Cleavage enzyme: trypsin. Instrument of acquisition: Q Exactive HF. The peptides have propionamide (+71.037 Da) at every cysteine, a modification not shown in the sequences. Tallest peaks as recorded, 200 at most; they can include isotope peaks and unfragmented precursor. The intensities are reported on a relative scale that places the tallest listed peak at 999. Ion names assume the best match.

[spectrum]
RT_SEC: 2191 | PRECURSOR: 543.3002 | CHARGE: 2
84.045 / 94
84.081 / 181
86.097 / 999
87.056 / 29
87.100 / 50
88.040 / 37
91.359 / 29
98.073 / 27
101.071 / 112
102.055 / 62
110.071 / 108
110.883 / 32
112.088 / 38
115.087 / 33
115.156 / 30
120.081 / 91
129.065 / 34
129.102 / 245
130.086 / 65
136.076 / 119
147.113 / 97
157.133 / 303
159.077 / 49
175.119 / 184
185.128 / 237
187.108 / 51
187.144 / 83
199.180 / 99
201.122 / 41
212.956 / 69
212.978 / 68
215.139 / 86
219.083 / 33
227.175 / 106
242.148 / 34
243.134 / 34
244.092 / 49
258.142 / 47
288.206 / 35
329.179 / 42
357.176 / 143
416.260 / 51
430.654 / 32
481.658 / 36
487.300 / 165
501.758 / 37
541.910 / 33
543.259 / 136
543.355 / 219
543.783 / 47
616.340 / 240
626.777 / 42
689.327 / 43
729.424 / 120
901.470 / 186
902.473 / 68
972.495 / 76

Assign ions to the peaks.
| m/z | ion |
|---|---|
| 84.045 | imm(E-18) |
| 86.097 | imm(L/I) |
| 87.100 | imm(L/I) M+1 |
| 88.040 | imm(D) |
| 101.071 | int. AG-28 |
| 102.055 | imm(E) |
| 112.088 | imm(R-17) |
| 129.065 | int. AG |
| 157.133 | a_2 |
| 175.119 | y_1 |
| 185.128 | b_2 |
| 215.139 | int. IE-28 |
| 242.148 | b_3 |
| 243.134 | int. IE |
| 244.092 | int. AGD |
| 329.179 | a_4 |
| 357.176 | b_4 |
| 416.260 | y_4 |
| 487.300 | y_5 |
| 616.340 | y_6 |
| 729.424 | y_7 |
| 901.470 | y_9 |
| 902.473 | y_9 M+1 |

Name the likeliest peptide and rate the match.
LAGDIEAAAVR [near certain, 99%]